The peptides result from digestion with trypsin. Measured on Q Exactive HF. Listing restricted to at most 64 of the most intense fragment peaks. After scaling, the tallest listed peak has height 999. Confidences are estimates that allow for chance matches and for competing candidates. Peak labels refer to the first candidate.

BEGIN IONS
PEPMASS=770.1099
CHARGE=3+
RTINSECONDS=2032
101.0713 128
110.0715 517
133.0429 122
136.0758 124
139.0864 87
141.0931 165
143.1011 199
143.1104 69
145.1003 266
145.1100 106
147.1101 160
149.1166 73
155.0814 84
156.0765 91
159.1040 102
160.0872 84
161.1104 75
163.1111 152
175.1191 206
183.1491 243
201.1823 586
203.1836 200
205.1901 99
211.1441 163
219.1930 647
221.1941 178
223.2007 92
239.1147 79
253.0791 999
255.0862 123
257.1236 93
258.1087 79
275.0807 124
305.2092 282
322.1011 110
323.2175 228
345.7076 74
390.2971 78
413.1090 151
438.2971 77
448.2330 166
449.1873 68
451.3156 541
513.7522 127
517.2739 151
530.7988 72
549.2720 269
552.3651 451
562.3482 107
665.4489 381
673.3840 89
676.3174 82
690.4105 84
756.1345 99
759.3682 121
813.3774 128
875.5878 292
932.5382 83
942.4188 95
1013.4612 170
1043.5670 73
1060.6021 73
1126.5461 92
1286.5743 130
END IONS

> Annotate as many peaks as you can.
y1 (451.3156); y2 (552.3651); y3 (665.4489); y5 (875.5878); y5 2+ (438.2971); b3 (690.4105); b3 2+ (345.7076); b5 (932.5382); b6 (1060.6021); b6 2+ (530.7988); b3-NH3 (673.3840); b6-NH3 (1043.5670); a1 (101.0713); imm(C(cam)) (133.0429)

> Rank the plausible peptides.
QK(itraq8)EIEQVC(cam)NPIITK(itraq8) (confidence 98%)